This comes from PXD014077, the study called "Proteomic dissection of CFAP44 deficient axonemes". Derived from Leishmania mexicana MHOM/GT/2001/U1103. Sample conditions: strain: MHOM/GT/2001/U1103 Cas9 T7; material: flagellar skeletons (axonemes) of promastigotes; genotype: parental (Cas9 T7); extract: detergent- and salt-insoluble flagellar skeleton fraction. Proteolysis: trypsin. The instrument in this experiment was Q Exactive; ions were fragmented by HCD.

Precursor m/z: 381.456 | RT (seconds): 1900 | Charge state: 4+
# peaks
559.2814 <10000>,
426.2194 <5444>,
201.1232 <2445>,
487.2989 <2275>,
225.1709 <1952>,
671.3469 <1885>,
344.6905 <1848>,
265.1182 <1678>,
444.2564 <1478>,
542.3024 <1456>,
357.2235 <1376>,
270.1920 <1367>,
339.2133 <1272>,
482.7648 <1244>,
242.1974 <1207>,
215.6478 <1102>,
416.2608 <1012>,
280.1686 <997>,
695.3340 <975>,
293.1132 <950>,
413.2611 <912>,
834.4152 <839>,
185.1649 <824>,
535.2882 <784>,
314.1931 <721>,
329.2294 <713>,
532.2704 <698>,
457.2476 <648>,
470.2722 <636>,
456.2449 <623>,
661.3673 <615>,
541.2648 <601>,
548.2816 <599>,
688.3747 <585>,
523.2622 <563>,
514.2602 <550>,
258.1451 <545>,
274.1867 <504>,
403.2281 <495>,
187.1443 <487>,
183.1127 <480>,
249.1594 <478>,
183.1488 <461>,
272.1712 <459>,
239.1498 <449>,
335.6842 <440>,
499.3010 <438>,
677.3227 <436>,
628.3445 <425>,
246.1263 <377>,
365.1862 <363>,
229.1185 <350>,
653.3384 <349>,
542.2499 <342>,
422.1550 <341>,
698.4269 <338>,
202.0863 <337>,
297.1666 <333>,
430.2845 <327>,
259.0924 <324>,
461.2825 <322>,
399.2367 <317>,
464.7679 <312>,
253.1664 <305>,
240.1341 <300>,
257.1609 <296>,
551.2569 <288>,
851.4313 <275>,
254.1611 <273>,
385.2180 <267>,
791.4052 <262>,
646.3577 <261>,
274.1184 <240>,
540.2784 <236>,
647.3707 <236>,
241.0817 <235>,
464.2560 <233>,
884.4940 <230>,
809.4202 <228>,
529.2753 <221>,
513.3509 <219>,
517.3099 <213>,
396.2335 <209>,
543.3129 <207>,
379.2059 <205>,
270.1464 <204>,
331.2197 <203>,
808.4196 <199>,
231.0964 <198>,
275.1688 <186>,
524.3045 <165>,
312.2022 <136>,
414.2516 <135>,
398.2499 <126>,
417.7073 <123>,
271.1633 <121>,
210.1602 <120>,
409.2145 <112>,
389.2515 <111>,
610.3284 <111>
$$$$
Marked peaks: 183.1127 -> IS-H2O internal, 201.1232 -> IS internal, 215.6478 -> y3++, 229.1185 -> DI internal, 231.0964 -> EE-CO internal, 241.0817 -> EE-H2O internal, 242.1974 -> a2, 253.1664 -> b2-NH3, 259.0924 -> EE internal, 265.1182 -> YE-CO internal, 270.1920 -> b2, 271.1633 -> y4-H2O++, 280.1686 -> y4++, 293.1132 -> YE internal, 314.1931 -> y2-NH3, 329.2294 -> a3, 331.2197 -> y2, 335.6842 -> y5-H2O++, 339.2133 -> b3-H2O, 344.6905 -> y5++, 357.2235 -> b3, 385.2180 -> EVR internal, 409.2145 -> b7-H2O++, 413.2611 -> y3-NH3, 416.2608 -> a4, 417.7073 -> y6-NH3++, 422.1550 -> YEE internal, 426.2194 -> y6++, 430.2845 -> y3, 444.2564 -> b4, 482.7648 -> y7++, 514.2602 -> EEVR internal, 540.2784 -> y8++, 541.2648 -> b5-H2O, 542.2499 -> b5-NH3, 542.3024 -> y4-NH3, 559.2814 -> b5, 671.3469 -> y5-NH3, 688.3747 -> y5, 834.4152 -> y6-NH3, 851.4313 -> y6
Assignment: RISSDIYEEVRR
Assignment confidence: 99%
Other candidates: none
Intensity explained: 65%; Bond coverage: 9 of 11; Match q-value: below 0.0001; Observed mass: 1521.795 Da; Order not shown by the fragments: R1-I2